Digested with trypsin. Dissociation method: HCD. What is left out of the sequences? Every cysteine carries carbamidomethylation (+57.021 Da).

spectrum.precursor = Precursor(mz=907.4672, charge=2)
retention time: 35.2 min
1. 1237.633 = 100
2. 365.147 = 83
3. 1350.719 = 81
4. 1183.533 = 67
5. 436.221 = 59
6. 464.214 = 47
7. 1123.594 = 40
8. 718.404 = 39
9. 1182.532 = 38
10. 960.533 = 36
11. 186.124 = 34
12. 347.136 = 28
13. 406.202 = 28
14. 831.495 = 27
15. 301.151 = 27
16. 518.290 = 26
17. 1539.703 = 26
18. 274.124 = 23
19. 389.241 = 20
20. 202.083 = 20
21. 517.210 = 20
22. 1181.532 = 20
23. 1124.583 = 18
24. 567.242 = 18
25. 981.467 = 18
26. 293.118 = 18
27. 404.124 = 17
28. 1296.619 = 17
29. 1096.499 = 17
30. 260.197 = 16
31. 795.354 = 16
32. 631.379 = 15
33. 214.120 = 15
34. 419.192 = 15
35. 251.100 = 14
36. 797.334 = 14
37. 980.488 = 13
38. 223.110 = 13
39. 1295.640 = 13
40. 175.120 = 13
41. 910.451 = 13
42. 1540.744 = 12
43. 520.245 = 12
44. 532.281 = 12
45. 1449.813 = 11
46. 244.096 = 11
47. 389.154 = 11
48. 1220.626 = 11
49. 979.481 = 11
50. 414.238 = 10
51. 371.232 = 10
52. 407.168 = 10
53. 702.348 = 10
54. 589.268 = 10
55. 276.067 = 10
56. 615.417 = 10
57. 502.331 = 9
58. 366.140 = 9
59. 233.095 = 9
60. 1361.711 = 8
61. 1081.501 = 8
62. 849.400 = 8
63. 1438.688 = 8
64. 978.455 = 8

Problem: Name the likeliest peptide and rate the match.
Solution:
* YSNVINYELSIEEIK - 0.99

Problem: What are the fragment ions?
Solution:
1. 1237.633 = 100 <y10>
2. 365.147 = 83 <b3>
3. 1350.719 = 81 <y11>
4. 1183.533 = 67 <?>
5. 436.221 = 59 <a4>
6. 464.214 = 47 <b4>
7. 1123.594 = 40 <y9>
8. 718.404 = 39 <y6>
9. 1182.532 = 38 <?>
10. 960.533 = 36 <y8>
11. 186.124 = 34 <internal NV-CO>
12. 347.136 = 28 <b3-H2O>
13. 406.202 = 28 <internal YEL>
14. 831.495 = 27 <y7>
15. 301.151 = 27 <internal SNV>
16. 518.290 = 26 <y4>
17. 1539.703 = 26 <?>
18. 274.124 = 23 <?>
19. 389.241 = 20 <y3>
20. 202.083 = 20 <internal SN>
21. 517.210 = 20 <?>
22. 1181.532 = 20 <?>
23. 1124.583 = 18 <?>
24. 567.242 = 18 <?>
25. 981.467 = 18 <?>
26. 293.118 = 18 <?>
27. 404.124 = 17 <?>
28. 1296.619 = 17 <?>
29. 1096.499 = 17 <?>
30. 260.197 = 16 <y2>
31. 795.354 = 16 <?>
32. 631.379 = 15 <?>
33. 214.120 = 15 <internal NV>
34. 419.192 = 15 <?>
35. 251.100 = 14 <b2>
36. 797.334 = 14 <?>
37. 980.488 = 13 <?>
38. 223.110 = 13 <a2>
39. 1295.640 = 13 <?>
40. 175.120 = 13 <?>
41. 910.451 = 13 <?>
42. 1540.744 = 12 <?>
43. 520.245 = 12 <internal INYE>
44. 532.281 = 12 <?>
45. 1449.813 = 11 <?>
46. 244.096 = 11 <?>
47. 389.154 = 11 <?>
48. 1220.626 = 11 <y10-NH3>
49. 979.481 = 11 <?>
50. 414.238 = 10 <internal SNVI>
51. 371.232 = 10 <y3-H2O>
52. 407.168 = 10 <?>
53. 702.348 = 10 <?>
54. 589.268 = 10 <?>
55. 276.067 = 10 <?>
56. 615.417 = 10 <?>
57. 502.331 = 9 <?>
58. 366.140 = 9 <?>
59. 233.095 = 9 <b2-H2O>
60. 1361.711 = 8 <?>
61. 1081.501 = 8 <?>
62. 849.400 = 8 <?>
63. 1438.688 = 8 <?>
64. 978.455 = 8 <?>

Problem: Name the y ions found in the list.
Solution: y2, y3, y4, y6, y7, y8, y9, y10 and y11.

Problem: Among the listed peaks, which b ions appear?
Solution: b2, b3 and b4.

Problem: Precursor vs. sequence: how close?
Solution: Error +2.9 ppm vs. calculated m/z 907.4645.

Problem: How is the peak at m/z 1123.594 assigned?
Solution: At m/z 1123.594 the ion is y9, which denotes the last 9 residues (YELSIEEIK), charge 1+.